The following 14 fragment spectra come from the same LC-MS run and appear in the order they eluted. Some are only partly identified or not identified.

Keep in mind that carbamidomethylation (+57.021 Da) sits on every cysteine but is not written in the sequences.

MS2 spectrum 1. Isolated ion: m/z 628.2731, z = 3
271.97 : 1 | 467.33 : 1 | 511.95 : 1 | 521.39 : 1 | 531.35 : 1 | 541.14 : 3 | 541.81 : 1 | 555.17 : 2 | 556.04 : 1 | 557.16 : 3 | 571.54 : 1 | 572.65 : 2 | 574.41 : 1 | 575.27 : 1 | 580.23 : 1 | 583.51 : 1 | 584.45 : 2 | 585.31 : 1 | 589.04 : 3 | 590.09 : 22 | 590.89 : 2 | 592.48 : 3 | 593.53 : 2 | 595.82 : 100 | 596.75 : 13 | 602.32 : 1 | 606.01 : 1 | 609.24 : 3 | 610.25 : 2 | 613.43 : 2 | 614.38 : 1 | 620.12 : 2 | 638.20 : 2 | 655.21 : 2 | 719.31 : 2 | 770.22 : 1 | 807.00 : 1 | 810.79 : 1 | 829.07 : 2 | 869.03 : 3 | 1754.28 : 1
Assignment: DRQEQQRAS[+79.9663]EEGGGQK
Certainty: fairly high, 90%
Also possible: -
Formula: C69H116N27O33P
Calculated monoisotopic mass: 1881.7966 Da
Share of listed intensity explained: 64%
Species: Mus musculus
Measured neutral mass: 1881.797 Da
Order taken from the database: D1-Q15
Peak identities: 557.16 y6-H2O+, 590.09 y15+++ or b9++, 595.82 precursor-H3PO4+++, 869.03 b15++

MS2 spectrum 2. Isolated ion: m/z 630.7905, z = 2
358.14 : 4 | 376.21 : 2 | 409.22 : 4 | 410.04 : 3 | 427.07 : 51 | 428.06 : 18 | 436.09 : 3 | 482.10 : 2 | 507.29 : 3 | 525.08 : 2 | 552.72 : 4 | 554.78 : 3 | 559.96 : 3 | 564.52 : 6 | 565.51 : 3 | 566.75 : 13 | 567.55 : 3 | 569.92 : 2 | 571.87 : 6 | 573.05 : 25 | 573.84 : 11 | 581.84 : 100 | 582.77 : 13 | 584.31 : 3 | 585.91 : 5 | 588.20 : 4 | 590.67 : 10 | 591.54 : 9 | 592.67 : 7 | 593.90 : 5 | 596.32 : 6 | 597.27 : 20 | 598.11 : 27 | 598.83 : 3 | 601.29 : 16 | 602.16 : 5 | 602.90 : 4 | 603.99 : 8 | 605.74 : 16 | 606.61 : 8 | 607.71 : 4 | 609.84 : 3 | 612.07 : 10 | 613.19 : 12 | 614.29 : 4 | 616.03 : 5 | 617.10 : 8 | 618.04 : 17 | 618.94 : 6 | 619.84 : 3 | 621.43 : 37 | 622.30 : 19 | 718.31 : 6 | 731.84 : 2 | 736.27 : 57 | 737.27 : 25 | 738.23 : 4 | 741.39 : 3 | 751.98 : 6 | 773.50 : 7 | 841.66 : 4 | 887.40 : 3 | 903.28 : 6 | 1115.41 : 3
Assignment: RNS[+79.9663]SPPPSPNK
Certainty: low, 55%
Also possible: RNSS[+79.9663]PPPSPNK (low, 40%)
These differ only in where the modification sits.
Species: Mus musculus
Measured neutral mass: 1259.566 Da
Peak identities for the first candidate: 358.14 y3+, 427.07 b4-H3PO4+, 428.06 b4-H3PO4+ M+1, 507.29 b4-H2O+, 581.84 precursor-H3PO4++, 736.27 y7+, 737.27 y7+ M+1, 903.28 b8+

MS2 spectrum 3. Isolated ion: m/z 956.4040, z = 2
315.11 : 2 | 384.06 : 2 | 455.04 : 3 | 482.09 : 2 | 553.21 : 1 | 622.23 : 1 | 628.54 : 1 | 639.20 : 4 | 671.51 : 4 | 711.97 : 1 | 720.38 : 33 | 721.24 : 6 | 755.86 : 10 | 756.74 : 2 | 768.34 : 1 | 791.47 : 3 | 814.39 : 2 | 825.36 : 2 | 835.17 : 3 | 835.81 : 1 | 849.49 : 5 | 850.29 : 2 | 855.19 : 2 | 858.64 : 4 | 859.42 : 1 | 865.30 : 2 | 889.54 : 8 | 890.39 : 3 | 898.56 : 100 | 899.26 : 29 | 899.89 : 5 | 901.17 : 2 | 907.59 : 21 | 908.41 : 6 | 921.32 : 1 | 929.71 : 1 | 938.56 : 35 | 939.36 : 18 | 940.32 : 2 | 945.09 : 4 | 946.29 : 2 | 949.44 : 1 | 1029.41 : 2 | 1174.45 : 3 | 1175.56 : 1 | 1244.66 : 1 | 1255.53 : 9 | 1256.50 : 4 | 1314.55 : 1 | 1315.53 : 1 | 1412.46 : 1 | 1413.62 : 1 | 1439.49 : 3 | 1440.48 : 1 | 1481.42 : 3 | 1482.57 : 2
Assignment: ENSAAPS[+79.9663]PGRPQSAS[+79.9663]PAK
Certainty: fairly high, 95%
Also possible: -
Formula: C72H120N24O33P2
Calculated monoisotopic mass: 1910.7925 Da
Share of listed intensity explained: 27%
Species: Mus musculus
Measured neutral mass: 1910.793 Da
Order taken from the database: E1-N2, P6-R10, P11-A14, P16-K18
Peak identities: 315.11 y3+, 482.09 y4+, 639.20 b7-H3PO4+, 720.38 y13++, 755.86 y14++, 791.47 y15++, 835.17 y16++, 865.30 y8+, 907.59 precursor-H3PO4++, 949.44 b10-H3PO4+, 1174.45 b12-H3PO4+, 1244.66 y12-H3PO4+, 1255.53 b12-NH3+, 1256.50 b12-NH3+ M+1, 1439.49 y13+, 1440.48 y13+ M+1

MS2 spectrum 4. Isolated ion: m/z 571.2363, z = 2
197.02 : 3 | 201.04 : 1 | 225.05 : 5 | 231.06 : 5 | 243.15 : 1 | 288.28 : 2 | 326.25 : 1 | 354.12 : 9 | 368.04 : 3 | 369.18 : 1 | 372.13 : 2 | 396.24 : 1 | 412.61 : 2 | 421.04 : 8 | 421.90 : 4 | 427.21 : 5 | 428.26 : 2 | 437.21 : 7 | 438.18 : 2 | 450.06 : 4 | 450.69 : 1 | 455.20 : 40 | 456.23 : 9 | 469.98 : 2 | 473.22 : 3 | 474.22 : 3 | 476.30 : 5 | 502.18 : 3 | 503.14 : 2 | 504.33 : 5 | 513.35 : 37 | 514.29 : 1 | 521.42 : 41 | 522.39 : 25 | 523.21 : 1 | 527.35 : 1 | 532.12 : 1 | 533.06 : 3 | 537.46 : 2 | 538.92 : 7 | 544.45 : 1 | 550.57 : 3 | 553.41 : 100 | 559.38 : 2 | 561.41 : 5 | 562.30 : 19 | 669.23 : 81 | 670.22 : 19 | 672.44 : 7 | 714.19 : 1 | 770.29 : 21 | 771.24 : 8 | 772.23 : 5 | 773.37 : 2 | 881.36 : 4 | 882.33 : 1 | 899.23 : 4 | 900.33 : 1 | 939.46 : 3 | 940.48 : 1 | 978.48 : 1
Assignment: ELETPS[+79.9663]EEK
Certainty: high, 98%
Also possible: -
Formula: C44H73N10O23P
Calculated monoisotopic mass: 1140.4588 Da
Share of listed intensity explained: 42%
Species: Mus musculus
Measured neutral mass: 1140.458 Da
Order taken from the database: E1-L2, P5-K9
Peak identities: 225.05 b2-H2O+, 354.12 b3-H2O+, 455.20 b4-H2O+, 456.23 b4-H2O+ M+1, 473.22 b4+, 474.22 y4-H3PO4+, 562.30 precursor-H2O++, 669.23 y5+, 670.22 y5+ M+1, 672.44 y6-H3PO4+, 770.29 y6+, 771.24 y6+ M+1, 881.36 y7-H2O+, 899.23 y7+, 900.33 y7+ M+1

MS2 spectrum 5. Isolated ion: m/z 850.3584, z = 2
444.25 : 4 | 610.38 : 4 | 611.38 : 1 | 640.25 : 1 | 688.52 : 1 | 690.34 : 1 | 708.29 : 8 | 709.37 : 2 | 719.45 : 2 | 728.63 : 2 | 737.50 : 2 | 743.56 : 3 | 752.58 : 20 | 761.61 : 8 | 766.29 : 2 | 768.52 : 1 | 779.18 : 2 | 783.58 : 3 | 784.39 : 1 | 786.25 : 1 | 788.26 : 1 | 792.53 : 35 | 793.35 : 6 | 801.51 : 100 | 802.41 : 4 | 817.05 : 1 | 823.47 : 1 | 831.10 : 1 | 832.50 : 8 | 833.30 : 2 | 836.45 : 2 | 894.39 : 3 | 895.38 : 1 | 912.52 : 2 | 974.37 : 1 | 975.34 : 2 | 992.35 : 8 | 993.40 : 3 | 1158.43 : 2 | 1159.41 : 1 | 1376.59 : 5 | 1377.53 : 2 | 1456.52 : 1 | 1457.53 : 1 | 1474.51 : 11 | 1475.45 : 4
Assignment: unidentified
Measured neutral mass: 1698.702 Da

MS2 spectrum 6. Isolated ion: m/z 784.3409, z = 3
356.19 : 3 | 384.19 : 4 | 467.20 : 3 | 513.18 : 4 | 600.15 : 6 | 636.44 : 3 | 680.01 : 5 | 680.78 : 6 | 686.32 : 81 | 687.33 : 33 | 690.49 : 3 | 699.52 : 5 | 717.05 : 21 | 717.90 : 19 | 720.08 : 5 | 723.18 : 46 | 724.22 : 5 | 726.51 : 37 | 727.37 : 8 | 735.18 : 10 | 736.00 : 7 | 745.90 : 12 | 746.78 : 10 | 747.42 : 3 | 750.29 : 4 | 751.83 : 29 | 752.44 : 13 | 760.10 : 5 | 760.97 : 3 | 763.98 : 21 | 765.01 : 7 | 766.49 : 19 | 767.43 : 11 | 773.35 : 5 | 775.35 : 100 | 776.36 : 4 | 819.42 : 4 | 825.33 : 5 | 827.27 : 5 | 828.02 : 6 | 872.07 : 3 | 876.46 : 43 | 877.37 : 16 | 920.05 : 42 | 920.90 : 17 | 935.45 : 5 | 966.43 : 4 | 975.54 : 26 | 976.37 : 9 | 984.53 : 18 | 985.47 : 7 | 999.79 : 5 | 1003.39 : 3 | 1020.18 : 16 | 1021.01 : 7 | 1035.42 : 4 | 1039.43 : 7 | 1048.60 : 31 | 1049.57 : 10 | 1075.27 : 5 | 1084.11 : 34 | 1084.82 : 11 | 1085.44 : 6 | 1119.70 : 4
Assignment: LAAGAESPQPASGNS[+79.9663]PSEDDRSK
Certainty: medium, 75%
Also possible: LAAGAESPQPAS[+79.9663]GNSPSEDDRSK (very low, 15%); LAAGAESPQPASGNSPSEDDRS[+79.9663]K (very low, 5%)
These differ only in where the modification sits.
Species: Mus musculus
Measured neutral mass: 2350.001 Da
Peak identities for the first candidate: 384.19 b5+, 513.18 b6+, 636.44 y11++, 680.01 y12++, 723.18 y21+++, 751.83 precursor-H3PO4+++, 763.98 y14++, 825.33 b9+, 876.46 y16++, 920.05 y17++, 935.45 y18-H3PO4++, 975.54 y18-H2O++ or b11-H2O+, 984.53 y18++, 1020.18 y19++, 1048.60 y20++, 1084.11 y21++

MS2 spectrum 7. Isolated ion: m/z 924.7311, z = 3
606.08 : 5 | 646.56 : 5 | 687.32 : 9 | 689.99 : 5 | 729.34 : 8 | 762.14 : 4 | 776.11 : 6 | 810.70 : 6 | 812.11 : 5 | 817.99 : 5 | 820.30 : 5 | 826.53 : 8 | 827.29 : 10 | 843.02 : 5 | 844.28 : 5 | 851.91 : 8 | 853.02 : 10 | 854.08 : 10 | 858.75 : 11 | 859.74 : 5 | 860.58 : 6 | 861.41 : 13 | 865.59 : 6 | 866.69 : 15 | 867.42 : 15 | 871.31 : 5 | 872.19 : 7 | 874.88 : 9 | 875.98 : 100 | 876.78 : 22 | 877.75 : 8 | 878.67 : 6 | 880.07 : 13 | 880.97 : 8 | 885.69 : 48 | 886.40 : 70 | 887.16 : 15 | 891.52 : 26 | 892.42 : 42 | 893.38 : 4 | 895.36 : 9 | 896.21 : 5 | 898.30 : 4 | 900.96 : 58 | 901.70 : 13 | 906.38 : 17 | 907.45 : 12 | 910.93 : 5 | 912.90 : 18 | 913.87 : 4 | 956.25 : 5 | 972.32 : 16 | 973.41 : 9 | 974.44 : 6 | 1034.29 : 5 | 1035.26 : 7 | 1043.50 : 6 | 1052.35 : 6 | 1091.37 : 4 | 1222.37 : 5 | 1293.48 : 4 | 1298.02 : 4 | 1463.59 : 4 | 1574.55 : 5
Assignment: AKPAAQS[+79.9663]EEETATS[+79.9663]PAASPTPQSAER
Certainty: medium, 75%
Also possible: AKPAAQS[+79.9663]EEETAT[+79.9663]SPAASPTPQSAER (very low, 5%)
These differ only in where the modification sits.
Measured neutral mass: 2771.171 Da
Peak identities for the first candidate: 687.32 y6+, 689.99 y13++, 776.11 y15++, 826.53 y16++, 851.91 b17-H3PO4++, 865.59 b16++, 867.42 y8-H2O+, 885.69 y8+, 892.42 precursor-H3PO4+++, 895.36 b18-H3PO4++ or y25-H2O+++, 900.96 b17++, 906.38 y18-H3PO4++, 972.32 y9+, 973.41 y9+ M+1, 1222.37 b11+, 1293.48 b12+, 1463.59 b14-H3PO4+

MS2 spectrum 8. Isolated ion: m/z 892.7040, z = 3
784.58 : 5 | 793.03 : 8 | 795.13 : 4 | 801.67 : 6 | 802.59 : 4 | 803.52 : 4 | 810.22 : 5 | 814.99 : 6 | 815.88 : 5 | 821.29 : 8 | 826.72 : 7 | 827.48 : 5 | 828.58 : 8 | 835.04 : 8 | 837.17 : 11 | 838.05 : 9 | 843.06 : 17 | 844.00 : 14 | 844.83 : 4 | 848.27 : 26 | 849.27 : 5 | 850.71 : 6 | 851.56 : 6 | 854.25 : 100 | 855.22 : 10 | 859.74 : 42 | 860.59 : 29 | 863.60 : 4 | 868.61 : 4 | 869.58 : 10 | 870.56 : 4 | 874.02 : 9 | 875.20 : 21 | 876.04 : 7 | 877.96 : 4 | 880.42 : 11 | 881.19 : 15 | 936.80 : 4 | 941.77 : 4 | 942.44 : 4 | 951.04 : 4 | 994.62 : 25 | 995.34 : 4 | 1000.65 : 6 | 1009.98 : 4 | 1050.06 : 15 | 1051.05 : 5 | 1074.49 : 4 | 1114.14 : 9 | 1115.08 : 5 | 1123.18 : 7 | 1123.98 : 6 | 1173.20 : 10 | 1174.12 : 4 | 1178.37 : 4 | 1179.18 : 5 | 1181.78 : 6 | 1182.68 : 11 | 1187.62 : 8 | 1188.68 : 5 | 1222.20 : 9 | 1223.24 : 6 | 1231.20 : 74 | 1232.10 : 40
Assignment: SQSEEQSEAS[+79.9663]SEHLEQFTQSAEK
Certainty: very low, 30%
Also possible: SQSEEQSEASS[+79.9663]EHLEQFTQSAEK (very low, 25%); SQSEEQSEASSEHLEQFTQS[+79.9663]AEK (very low, 15%); SQSEEQSEASSEHLEQFT[+79.9663]QSAEK (very low, 15%)
These differ only in where the modification sits.
Species: Mus musculus
Measured neutral mass: 2675.090 Da
Peak identities for the first candidate: 821.29 y21+++ or b15-H3PO4++, 859.74 precursor-H3PO4+++, 994.62 y17++, 1231.20 y21++

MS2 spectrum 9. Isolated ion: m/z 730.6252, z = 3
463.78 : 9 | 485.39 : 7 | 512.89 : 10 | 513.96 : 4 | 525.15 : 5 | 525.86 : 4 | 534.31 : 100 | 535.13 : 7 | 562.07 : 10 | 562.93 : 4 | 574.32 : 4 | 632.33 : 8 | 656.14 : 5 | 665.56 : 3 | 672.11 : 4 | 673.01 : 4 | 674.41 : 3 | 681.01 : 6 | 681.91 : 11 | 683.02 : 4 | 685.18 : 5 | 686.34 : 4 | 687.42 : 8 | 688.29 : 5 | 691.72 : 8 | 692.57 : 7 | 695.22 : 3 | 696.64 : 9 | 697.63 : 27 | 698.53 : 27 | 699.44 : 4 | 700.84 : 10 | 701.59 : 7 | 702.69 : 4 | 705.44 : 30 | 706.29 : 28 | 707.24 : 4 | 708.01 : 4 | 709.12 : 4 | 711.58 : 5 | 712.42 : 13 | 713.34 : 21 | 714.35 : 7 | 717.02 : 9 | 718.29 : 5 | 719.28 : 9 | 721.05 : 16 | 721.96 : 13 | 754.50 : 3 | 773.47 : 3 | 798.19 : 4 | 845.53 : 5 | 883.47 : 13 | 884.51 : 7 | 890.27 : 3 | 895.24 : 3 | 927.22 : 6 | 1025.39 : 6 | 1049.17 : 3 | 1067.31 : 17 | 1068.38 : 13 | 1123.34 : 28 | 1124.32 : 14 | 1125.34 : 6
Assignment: ASLS[+79.9663]PM[+15.9949]DEPVPDSES[+79.9663]PVEK
Certainty: low, 40%
Also possible: ASLS[+79.9663]PM[+15.9949]DEPVPDS[+79.9663]ESPVEK (very low, 30%); AS[+79.9663]LSPM[+15.9949]DEPVPDSES[+79.9663]PVEK (very low, 10%); AS[+79.9663]LSPM[+15.9949]DEPVPDS[+79.9663]ESPVEK (very low, 5%)
These differ only in where the modification sits.
Species: Mus musculus
Measured neutral mass: 2188.854 Da
Peak identities for the first candidate: 463.78 b9-H3PO4++, 512.89 b9++, 534.31 y9++, 562.07 b11-H3PO4++ or b10++, 632.33 y11++, 696.64 y12++, 705.44 y13-H3PO4++, 754.50 y13++, 798.19 b7+, 927.22 b8+, 1025.39 b10-H3PO4+, 1067.31 y9+, 1068.38 y9+ M+1, 1123.34 b10+, 1124.32 b10+ M+1

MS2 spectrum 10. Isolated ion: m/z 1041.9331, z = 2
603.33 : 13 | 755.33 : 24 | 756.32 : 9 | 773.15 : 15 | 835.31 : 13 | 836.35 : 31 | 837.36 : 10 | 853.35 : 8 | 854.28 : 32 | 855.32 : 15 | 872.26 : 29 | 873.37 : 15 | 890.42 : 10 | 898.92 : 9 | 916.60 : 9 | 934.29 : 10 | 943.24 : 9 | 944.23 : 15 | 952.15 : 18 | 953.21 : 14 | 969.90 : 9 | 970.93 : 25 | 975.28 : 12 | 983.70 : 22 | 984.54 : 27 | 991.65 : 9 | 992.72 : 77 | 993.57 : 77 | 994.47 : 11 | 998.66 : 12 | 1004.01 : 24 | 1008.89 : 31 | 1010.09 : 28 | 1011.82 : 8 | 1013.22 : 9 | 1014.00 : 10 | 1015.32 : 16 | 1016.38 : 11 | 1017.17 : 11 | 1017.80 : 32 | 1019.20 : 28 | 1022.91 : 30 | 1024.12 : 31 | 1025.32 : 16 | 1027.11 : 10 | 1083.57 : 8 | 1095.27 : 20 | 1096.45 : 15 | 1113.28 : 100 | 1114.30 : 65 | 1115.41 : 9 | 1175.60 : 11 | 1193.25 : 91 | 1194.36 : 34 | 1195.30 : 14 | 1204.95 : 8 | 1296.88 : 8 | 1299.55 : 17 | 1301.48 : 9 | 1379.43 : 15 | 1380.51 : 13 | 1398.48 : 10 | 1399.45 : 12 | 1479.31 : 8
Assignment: TSSESIVSVPAS[+79.9663]STSGS[+79.9663]PSR
Certainty: very low, 10%
Also possible: TSSESIVSVPASS[+79.9663]TSGS[+79.9663]PSR (very low, 10%); TSSES[+79.9663]IVSVPASSTSGS[+79.9663]PSR (very low, 10%); TSSESIVSVPASSTS[+79.9663]GS[+79.9663]PSR (very low, 5%)
These differ only in where the modification sits.
Measured neutral mass: 2081.852 Da
Peak identities for the first candidate: 890.42 b9+, 991.65 y19++, 992.72 precursor-H3PO4++, 1193.25 y11+, 1194.36 y11+ M+1, 1379.43 y13+

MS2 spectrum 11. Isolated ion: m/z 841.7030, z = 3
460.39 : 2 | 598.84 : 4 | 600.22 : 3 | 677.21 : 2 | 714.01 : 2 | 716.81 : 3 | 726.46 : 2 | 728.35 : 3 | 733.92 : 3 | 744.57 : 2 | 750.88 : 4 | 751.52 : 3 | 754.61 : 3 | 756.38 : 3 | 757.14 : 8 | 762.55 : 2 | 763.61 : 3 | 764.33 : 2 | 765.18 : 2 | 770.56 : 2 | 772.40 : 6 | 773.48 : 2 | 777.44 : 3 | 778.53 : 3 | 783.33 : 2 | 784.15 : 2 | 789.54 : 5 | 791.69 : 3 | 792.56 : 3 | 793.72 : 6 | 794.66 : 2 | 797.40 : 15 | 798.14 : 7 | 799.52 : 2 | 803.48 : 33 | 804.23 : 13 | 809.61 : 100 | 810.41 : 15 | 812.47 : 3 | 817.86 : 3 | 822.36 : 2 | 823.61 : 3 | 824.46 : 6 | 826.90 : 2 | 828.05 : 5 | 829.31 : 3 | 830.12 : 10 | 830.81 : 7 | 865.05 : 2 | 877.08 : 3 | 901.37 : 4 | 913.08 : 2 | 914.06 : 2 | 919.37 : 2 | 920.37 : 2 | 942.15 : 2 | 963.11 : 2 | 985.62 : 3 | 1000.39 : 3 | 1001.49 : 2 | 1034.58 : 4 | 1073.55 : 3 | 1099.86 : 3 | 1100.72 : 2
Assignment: EPTKPLES[+79.9663]PTS[+79.9663]PVSNETTSSFK
Certainty: low, 55%
Also possible: EPT[+79.9663]KPLESPTS[+79.9663]PVSNETTSSFK (very low, 5%); EPTKPLES[+79.9663]PT[+79.9663]SPVSNETTSSFK (very low, 5%); EPT[+79.9663]KPLES[+79.9663]PTSPVSNETTSSFK (very low, 5%)
These differ only in where the modification sits.
Measured neutral mass: 2522.087 Da
Peak identities for the first candidate: 1000.39 y9+

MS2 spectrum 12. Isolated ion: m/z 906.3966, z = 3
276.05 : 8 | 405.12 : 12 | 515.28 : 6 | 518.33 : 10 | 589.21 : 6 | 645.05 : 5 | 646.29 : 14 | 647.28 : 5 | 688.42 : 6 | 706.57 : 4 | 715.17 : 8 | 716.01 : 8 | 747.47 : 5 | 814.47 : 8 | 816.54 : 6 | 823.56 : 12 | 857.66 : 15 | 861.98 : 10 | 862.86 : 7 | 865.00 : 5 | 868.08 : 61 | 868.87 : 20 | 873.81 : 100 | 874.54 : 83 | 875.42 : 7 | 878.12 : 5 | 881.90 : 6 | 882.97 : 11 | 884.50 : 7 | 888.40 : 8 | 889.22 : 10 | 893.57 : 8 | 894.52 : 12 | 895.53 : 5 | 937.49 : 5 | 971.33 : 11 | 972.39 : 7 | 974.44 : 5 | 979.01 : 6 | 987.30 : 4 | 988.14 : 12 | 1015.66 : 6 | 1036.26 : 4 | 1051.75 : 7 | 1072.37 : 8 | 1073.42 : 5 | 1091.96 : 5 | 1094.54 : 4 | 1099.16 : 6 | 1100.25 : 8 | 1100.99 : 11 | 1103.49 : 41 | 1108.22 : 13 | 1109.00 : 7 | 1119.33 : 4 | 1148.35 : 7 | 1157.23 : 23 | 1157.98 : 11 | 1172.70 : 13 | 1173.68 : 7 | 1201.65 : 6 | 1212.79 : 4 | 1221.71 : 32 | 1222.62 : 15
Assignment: SDISERPSVDDVESETGS[+79.9663]TGALETR
Certainty: low, 40%
Also possible: SDISERPSVDDVESET[+79.9663]GSTGALETR (very low, 30%); SDISERPSVDDVES[+79.9663]ETGSTGALETR (very low, 15%); SDISERPS[+79.9663]VDDVESETGSTGALETR (very low, 5%)
These differ only in where the modification sits.
Measured neutral mass: 2716.168 Da
Peak identities for the first candidate: 276.05 y2+, 405.12 y3+, 518.33 y4+, 589.21 y5+, 646.29 y6+, 647.28 y6+ M+1, 715.17 b13++, 747.47 y7+, 823.56 b15++, 971.33 y9+, 972.39 y9+ M+1, 974.44 y10-H3PO4+, 987.30 b19-H3PO4++, 1036.26 b19++, 1072.37 y10+, 1073.42 y10+ M+1, 1100.25 b21++, 1103.49 y11-H3PO4+, 1108.22 b22-H3PO4++, 1157.23 b22++, 1172.70 b23-H3PO4++, 1221.71 b23++

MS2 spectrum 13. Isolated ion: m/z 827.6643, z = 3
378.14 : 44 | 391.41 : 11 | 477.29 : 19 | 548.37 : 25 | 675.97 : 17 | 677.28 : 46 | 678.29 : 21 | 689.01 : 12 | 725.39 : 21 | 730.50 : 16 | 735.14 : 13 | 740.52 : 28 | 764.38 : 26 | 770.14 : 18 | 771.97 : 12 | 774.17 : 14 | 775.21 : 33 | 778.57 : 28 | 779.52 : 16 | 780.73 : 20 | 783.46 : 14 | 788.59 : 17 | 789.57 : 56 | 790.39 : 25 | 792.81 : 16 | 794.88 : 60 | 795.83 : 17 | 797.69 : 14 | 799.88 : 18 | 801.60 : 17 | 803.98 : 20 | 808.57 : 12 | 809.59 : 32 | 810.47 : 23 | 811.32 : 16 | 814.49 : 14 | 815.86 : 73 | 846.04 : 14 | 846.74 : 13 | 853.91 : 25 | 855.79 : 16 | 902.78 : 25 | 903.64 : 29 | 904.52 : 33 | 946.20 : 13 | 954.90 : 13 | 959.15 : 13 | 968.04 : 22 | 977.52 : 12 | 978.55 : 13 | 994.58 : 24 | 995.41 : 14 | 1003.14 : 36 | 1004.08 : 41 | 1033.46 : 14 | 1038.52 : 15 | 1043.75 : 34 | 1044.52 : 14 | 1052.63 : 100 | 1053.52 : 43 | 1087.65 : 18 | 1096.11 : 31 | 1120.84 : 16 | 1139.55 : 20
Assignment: SKFDS[+79.9663]DEEDEDAENLEAVSSGK
Certainty: low, 45%
Also possible: S[+79.9663]KFDSDEEDEDAENLEAVSSGK (low, 45%)
These differ only in where the modification sits.
Species: Mus musculus
Measured neutral mass: 2479.971 Da
Peak identities for the first candidate: 378.14 y4+, 477.29 y5+, 548.37 y6+, 675.97 b12-H3PO4++, 677.28 y7+, 678.29 y7+ M+1, 740.52 b13-H3PO4++, 789.57 b13++, 790.39 y8+, 794.88 precursor-H3PO4+++, 846.74 b14++, 853.91 b15-H3PO4++, 902.78 b15++, 904.52 y9+, 1033.46 y10+, 1052.63 b18++, 1096.11 b19++, 1139.55 b20++

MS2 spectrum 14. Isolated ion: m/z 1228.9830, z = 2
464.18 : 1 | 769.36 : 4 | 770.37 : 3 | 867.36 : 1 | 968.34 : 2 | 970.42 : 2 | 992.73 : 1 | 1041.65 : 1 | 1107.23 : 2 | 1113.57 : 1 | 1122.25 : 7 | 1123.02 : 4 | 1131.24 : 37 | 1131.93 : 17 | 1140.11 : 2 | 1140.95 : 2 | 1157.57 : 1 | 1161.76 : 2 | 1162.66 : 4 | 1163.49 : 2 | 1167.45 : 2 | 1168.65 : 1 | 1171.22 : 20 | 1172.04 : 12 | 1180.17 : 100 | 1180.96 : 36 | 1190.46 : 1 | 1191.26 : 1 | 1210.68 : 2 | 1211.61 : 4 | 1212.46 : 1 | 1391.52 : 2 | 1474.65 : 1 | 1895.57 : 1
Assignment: IAELEEERS[+79.9663]QGS[+79.9663]TSNSDWMK
Certainty: medium, 80%
Also possible: -
Measured neutral mass: 2455.951 Da
Peak identities: 464.18 y3+, 867.36 y7+, 968.34 y8+, 1107.23 b19-H3PO4++, 1167.45 b10-H3PO4+, 1180.17 precursor-H3PO4++, 1391.52 b12-H3PO4+, 1895.57 b17-H3PO4+

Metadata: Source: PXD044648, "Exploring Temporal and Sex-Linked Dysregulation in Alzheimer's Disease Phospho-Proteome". The sample is from Mus musculus. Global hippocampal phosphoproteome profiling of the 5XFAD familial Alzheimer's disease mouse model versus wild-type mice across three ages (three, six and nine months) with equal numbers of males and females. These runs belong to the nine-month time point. Sample conditions: material: hippocampus; time: 9 months of age; extract: TiO2-enriched phosphopeptides. Enzyme: trypsin. Instrument: LTQ Orbitrap Elite (fragmentation by CID). Fragment m/z values are accurate only to about 0.5.